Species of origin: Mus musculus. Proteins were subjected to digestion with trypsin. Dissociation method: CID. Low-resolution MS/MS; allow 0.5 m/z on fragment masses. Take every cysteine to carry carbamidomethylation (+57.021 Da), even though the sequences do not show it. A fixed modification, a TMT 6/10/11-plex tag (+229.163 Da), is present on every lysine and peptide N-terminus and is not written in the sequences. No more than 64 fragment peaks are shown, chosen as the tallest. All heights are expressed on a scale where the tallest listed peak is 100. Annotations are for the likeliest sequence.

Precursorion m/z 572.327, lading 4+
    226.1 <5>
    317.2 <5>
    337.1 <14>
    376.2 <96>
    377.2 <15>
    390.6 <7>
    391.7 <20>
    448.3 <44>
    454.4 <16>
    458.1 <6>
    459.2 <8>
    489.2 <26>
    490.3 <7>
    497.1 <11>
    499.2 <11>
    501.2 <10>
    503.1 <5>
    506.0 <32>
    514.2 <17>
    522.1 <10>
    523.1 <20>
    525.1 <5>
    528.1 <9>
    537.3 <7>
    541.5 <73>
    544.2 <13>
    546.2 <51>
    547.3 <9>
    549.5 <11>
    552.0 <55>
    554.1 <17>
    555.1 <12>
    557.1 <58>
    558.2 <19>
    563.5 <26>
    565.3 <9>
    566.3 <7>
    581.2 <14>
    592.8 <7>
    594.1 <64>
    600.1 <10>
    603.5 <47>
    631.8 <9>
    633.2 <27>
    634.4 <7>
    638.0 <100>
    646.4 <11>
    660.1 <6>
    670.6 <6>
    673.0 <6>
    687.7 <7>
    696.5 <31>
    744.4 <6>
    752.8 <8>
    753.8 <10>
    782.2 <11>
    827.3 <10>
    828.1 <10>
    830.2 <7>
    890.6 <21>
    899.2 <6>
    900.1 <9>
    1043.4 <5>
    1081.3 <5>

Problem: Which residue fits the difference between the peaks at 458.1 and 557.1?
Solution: For a gap of 99.0, the match is valine (V), with residue mass 99.1.

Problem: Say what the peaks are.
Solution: {"376.2": "y1 +K", "489.2": "y2 +L", "546.2": "y3 +G", "633.2": "y4 +S", "317.2": "y4++", "390.6": "y5++ +F", "603.5": "y9++", "696.5": "y11++ +DA", "752.8": "y12++ +L", "458.1": "b3 +GGN", "557.1": "b4 +V", "782.2": "b6 +PQ", "391.7": "b6++", "448.3": "b7++ +L", "541.5": "b9++ +DA", "646.4": "b11++ +PI", "753.8": "b13++ +SQ", "827.3": "b14++ +F", "377.2": "y1 13C", "490.3": "y2 13C", "547.3": "y3 13C", "558.2": "b4 13C"}

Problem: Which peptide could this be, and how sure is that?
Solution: GGNVPQLDAPISQFSGLK
Conf.: 0.99

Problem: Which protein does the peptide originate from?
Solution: Calcium-dependent secretion activator 1 (Cadps, Q80TJ1), residues 640 to 657.

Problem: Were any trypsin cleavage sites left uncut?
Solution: Count: 0.

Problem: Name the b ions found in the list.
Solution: b3, b4, b6, b7, b9, b11, b13 and b14.

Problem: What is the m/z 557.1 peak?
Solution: Peak at m/z 557.1, assigned b4: the first 4 residues (GGNV), charge 1+.